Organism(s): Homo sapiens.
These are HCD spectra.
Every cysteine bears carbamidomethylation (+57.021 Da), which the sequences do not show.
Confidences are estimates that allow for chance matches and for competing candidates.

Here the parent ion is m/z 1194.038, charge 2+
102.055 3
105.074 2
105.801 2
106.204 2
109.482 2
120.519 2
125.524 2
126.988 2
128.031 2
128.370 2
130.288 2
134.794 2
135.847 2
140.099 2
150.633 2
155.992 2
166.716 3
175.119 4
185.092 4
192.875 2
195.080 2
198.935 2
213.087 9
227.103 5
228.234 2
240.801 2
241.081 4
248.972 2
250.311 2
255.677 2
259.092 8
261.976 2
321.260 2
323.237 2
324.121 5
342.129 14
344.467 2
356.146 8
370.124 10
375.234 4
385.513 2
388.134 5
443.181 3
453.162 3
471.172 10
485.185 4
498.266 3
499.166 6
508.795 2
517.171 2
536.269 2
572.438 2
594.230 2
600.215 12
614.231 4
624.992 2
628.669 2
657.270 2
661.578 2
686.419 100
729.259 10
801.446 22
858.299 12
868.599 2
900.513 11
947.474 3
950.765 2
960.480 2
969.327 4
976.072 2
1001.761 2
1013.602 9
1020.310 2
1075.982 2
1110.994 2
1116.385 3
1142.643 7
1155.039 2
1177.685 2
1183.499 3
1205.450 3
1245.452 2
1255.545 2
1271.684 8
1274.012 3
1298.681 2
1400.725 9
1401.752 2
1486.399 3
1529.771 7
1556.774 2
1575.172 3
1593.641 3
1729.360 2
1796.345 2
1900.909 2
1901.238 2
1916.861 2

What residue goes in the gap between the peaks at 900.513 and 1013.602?
A difference of 113.089 is observed; it matches leucine or isoleucine (L/I), residue mass 113.084.

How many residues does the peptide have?
Its length is 20 residues.

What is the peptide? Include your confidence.
DPEEEEEEEEELVDPLTTVR
Confidence: 99%

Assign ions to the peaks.
686.42	y6
801.45	y7
342.13	b3
858.30	b7
600.22	b5
900.51	y8
471.17	b4
370.12	EEE-H2O internal
729.26	b6
213.09	b2
1013.60	y9
1400.73	y12
1271.68	y11
356.15	PEE internal
259.09	EE internal
1142.64	y10
1529.77	y13
324.12	b3-H2O
227.10	PE internal
388.13	EEE internal
241.08	EE-H2O internal
175.12	y1
185.09	a2
375.23	y3
969.33	b8-H2O
485.19	PEEE internal
614.23	PEEEE internal
1116.39	b9
453.16	b4-H2O
102.06	imm(E)
443.18	a4

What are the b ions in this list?
b2, b3, b4, b5, b6, b7 and b9.

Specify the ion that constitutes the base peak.
mz=686.419; ion=y6; description=the last 6 residues (PLTTVR), charge 1+